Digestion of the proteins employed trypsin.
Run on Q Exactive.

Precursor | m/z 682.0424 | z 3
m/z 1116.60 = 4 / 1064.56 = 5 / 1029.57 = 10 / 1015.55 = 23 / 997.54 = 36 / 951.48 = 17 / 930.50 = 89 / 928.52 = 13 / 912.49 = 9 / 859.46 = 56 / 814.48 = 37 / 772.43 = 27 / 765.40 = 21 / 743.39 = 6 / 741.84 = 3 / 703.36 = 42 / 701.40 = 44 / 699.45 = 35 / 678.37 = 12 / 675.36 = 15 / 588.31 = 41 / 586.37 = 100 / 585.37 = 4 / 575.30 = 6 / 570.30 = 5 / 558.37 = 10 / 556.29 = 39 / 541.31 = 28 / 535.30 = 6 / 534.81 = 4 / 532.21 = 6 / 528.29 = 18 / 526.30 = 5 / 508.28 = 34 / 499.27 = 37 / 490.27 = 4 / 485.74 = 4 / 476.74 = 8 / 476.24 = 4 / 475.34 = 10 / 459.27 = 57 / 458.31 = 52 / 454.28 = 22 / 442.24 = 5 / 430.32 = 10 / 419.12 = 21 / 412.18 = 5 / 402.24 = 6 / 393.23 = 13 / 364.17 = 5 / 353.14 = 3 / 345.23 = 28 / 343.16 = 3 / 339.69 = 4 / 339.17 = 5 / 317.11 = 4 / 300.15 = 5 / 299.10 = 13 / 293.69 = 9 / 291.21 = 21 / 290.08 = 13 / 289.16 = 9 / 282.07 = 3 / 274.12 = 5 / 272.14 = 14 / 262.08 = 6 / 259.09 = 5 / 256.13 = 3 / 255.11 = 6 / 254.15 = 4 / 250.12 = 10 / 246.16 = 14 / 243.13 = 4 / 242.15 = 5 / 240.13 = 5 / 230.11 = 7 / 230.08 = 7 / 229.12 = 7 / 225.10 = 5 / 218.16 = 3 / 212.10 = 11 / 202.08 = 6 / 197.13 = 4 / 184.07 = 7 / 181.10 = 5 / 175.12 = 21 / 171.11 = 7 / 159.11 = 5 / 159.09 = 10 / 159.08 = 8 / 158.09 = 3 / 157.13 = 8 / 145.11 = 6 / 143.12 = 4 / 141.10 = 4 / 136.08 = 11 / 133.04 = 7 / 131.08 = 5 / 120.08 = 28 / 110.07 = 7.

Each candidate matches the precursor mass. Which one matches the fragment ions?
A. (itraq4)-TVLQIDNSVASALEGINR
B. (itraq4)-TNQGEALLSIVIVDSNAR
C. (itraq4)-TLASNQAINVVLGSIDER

A: (itraq4)-TVLQIDNSVASALEGINR.

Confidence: 99%
Fragment ions:
- int(AS-CO), 131.08
- int(VA-CO), 143.12
- tag ion, 145.11
- y1-NH3, 158.09
- int(AS), 159.08
- int(VA), 171.11
- y1, 175.12
- int(NS-H2O), 184.07
- int(NS), 202.08
- int(ASA-H2O), 212.10
- a1, 218.16
- int(ID), 229.12
- int(DN), 230.08
- int(ASA), 230.11
- int(LQ), 242.15
- int(LE), 243.13
- b1, 246.16
- y2-NH3, 272.14
- y2, 289.16
- int(DNS-H2O), 299.10
- int(LEG), 300.15
- int(DNS), 317.11
- int(IDN), 343.16
- b2, 345.23
- y3, 402.24
- a3, 430.32
- y4-NH3, 442.24
- b3, 458.31
- y4, 459.27
- a4, 558.37
- y5-H2O, 570.30
- b4, 586.37
- y5, 588.31
- b5, 699.45
- y6, 701.40
- y7, 772.43
- b6, 814.48
- y8, 859.46
- y9-H2O, 912.49
- b7, 928.52
- y9, 930.50
- b8-H2O, 997.54
- b8, 1015.55
- y10, 1029.57
- y11, 1116.60